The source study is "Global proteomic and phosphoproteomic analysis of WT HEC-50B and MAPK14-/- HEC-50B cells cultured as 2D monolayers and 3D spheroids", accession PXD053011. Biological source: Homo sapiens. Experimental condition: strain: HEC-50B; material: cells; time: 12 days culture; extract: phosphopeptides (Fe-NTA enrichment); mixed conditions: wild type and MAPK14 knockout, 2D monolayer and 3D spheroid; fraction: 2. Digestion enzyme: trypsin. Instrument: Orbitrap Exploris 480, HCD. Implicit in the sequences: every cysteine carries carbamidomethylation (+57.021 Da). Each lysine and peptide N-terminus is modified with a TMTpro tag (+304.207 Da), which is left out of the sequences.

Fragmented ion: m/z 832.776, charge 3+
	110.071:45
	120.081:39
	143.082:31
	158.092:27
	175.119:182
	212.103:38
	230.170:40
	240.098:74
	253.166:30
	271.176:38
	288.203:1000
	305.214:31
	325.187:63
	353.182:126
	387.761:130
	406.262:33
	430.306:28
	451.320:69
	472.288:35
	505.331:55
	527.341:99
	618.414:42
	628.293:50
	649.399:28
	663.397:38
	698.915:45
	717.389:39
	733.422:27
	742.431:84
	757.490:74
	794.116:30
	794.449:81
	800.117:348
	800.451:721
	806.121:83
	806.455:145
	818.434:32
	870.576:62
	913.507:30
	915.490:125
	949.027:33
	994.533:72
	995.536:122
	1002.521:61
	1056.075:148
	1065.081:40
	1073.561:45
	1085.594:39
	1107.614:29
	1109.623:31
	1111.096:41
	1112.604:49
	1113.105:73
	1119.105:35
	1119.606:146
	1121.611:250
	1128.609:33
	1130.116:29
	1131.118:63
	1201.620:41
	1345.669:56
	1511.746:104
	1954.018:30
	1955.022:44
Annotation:
ion	m/z
internal AA	143.082
y1-NH3	158.092
y1	175.119
y2-NH3	271.176
y2	288.203
tag ion	305.214
b4^2	387.761
b1	406.262
b2	505.331
b7-H3PO4^2	527.341
b3	618.414
b11-H3PO4^2	663.397
b12-H3PO4^2	698.915
y7	717.389
b13-H3PO4^2	742.431
b4-NH3	757.490
parent-H3PO4^3	800.117
parent-H3PO4^3 M+1	800.451
y8	818.434
b5-NH3	870.576
b17-H3PO4^2	913.507
y9	915.490
b18-H3PO4^2	949.027
y10	1002.521
b20-H3PO4^2	1056.075
y11	1073.561
y13	1201.620
y15	1345.669
y17-H3PO4	1511.746
Best match: TVIRLPS(+79.97)GSGAASPTGSAVDIR
P(correct): 99%
Not ruled out: none in contention
Mods: phosphorylation on S7 | Explained intensity: 64% | Cleavages seen: 13 of 21 | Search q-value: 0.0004 | Protein match: Neuroblast differentiation-associated protein AHNAK (AHNAK, Q09666) | Taxon: Homo sapiens | Order not fixed by the main ion series: L5-S7, G8-S9, G10-A11, G16-D20